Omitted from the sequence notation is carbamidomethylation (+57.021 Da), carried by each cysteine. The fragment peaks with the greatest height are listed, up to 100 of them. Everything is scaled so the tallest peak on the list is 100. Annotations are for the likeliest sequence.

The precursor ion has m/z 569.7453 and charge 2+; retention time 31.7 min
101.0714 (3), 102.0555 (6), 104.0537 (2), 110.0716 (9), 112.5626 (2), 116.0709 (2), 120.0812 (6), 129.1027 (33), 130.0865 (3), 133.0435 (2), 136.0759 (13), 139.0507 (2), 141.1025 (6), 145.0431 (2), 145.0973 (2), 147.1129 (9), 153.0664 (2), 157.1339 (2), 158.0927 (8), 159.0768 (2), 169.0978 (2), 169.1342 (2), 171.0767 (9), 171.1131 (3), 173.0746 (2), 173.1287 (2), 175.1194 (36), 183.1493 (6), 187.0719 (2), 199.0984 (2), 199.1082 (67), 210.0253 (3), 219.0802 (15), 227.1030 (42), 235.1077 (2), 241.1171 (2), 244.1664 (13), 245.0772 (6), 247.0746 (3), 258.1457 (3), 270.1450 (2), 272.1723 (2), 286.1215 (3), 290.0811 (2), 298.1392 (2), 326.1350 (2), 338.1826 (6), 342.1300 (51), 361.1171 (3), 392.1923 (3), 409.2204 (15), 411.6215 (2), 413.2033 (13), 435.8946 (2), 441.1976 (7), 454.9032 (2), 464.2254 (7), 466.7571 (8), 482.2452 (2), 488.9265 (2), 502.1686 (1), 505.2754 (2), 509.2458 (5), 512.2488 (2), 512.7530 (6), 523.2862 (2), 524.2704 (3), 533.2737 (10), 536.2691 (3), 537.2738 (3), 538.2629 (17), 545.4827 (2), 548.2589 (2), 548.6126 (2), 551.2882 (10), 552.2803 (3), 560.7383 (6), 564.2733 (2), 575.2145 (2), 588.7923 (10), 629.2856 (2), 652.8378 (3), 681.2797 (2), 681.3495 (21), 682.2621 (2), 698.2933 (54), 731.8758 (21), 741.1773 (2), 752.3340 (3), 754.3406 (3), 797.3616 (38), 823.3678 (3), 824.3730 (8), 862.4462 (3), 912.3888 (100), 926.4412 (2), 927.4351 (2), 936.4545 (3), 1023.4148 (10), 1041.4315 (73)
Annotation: 102.06: imm E; 133.04: imm C(cam); 136.08: imm Y; 158.09: y_1-17; 175.12: y_1; 199.11: a_2; 227.10: b_2; 235.11: int AY; 245.08: int ED; 290.08: int CE; 338.18: y_2; 342.13: b_3; 361.12: int CEA; 392.19: y_3-17; 409.22: y_3; 413.20: a_4; 441.20: b_4; 538.26: y_4; 560.74: precursor-18^2; 698.29: y_5; 797.36: y_6; 912.39: y_7; 1023.41: y_8-18; 1041.43: y_8
Proposed peptide: PEDVCEAYR
Reliability: 0.99
Molecular formula: C47H71N13O18S | Matched intensity: 63% | Bond coverage: 8 of 8 | From protein: Protein-arginine deiminase type-3 (PADI3, Q9ULW8) | Residues: 219-227

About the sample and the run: This sample is of Homo sapiens origin. The sample: material: bladder tissue; method: LC-MS/MS, Q Exactive HF. MS2 fragmentation method: HCD.